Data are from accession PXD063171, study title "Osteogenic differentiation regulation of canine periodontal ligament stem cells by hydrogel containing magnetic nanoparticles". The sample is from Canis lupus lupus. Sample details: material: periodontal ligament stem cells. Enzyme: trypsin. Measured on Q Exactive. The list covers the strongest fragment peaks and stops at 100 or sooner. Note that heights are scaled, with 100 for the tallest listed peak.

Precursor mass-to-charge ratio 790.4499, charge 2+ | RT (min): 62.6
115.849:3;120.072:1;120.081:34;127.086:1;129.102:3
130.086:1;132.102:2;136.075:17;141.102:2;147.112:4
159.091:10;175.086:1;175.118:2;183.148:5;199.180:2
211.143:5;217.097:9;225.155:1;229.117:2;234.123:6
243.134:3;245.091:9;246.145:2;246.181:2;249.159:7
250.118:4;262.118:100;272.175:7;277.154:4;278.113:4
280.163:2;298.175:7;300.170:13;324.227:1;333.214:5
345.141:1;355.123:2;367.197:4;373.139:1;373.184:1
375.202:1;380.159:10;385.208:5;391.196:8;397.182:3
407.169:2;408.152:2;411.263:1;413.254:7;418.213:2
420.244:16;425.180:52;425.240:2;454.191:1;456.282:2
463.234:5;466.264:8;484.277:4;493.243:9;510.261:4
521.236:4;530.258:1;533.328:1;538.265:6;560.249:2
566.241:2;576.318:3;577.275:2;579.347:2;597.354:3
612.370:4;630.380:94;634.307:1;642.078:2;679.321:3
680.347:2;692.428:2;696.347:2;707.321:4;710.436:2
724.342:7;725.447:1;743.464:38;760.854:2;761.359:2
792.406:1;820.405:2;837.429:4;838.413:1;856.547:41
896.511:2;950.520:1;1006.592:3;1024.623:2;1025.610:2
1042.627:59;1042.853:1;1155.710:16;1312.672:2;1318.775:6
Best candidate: FNYLWIIPISSVK (near certain, 99%)
Mods: none | Elemental formula: C79H118N16O18 | Theoretical neutral mass: 1578.8810 Da | Matched intensity: 84% | Backbone bonds with an ion: 11 of 12 | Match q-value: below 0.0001 | Protein match: Aminopeptidase N (ANPEP, P79143) | Position in protein: 587-599 | Species: Canis lupus
Fragment ions:
ion	m/z
immonium F	120.081
y1-H2O+	129.102
y1-NH3+	130.086
immonium Y	136.075
y1+	147.112
immonium W	159.091
IP-CO internal	183.148
IP internal	211.143
a2+	234.123
b2-NH3+	245.091
y2+	246.181
YL-CO internal	249.159
NY-CO internal	250.118
b2+	262.118
LW-CO internal	272.175
YL internal	277.154
NY internal	278.113
PIS-H2O internal	280.163
PIS internal	298.175
LW internal	300.170
IIP internal	324.227
y3+	333.214
PISS internal	385.208
NYL internal	391.196
a3+	397.182
b3-H2O+	407.169
b3-NH3+	408.152
LWI internal	413.254
y4+	420.244
b3+	425.180
YLW internal	463.234
PISSV internal	484.277
b4-NH3+	521.236
y5+	533.328
b4+	538.265
YLWI internal	576.318
NYLW internal	577.275
y6-H2O+	612.370
y6+	630.380
a5+	696.347
b5-NH3+	707.321
b5+	724.342
y7-H2O+	725.447
y7+	743.464
b6-NH3+	820.405
b6+	837.429
y8+	856.547
b7+	950.520
y9-H2O+	1024.623
y9+	1042.627
y10+	1155.710
y11+	1318.775